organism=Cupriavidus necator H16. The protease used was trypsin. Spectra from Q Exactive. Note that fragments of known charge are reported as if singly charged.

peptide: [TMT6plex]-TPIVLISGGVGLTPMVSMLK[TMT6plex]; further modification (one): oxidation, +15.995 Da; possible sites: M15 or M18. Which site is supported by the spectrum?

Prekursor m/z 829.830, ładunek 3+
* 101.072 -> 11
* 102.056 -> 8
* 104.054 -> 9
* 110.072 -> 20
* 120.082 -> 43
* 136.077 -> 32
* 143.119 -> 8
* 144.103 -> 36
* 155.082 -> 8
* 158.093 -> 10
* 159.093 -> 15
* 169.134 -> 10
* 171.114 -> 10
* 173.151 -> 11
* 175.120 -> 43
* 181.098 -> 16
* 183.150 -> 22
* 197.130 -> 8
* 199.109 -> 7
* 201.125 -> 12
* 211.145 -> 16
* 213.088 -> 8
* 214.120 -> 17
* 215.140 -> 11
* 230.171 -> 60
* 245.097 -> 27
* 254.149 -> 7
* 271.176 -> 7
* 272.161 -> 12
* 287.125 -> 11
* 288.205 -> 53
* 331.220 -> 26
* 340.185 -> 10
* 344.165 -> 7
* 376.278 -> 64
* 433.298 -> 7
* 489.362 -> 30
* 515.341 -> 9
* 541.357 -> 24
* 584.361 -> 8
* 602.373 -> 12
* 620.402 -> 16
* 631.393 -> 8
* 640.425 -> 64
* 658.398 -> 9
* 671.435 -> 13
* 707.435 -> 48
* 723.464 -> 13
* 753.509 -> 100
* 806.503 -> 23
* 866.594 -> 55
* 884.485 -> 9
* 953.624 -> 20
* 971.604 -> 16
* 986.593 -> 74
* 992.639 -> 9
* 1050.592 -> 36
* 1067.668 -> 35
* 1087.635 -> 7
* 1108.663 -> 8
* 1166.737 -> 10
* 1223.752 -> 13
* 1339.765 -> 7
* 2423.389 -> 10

On the basis of y3+ at 620.402, y4+ at 707.435 and y5+ at 806.503, the site that fits is M15, not M18. Localized to M15: [TMT6plex]-TPIVLISGGVGLTPM[Oxidation]VSMLK[TMT6plex].

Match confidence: 99%
Assigned peaks: 104.054 (imm M) | 143.119 (int(GL-CO)) | 171.114 (int(GL)) | 181.098 (int(TP-H2O)) | 183.150 (int(PI-CO)) | 197.130 (int(LT-H2O)) | 199.109 (int(TP)) | 201.125 (int(IS)) | 211.145 (int(PI)) | 214.120 (int(GGV)) | 215.140 (int(LT)) | 230.171 (cleaved tag) | 245.097 (int(PM[Oxidation])) | 254.149 (int(GLT-H2O)) | 272.161 (int(GLT)) | 331.220 (b1+) | 344.165 (int(PM[Oxidation]V)) | 376.278 (y1+) | 489.362 (y2+) | 541.357 (b3+) | 620.402 (y3+) | 640.425 (b4+) | 707.435 (y4+) | 753.509 (b5+) | 806.503 (y5+) | 866.594 (b6+) | 953.624 (b7+) | 986.593 (y7-CH4SO+) | 992.639 (b8-H2O+) | 1050.592 (y7+) | 1067.668 (b9+) | 1087.635 (y8-CH4SO+) | 1166.737 (b10+) | 1223.752 (b11+)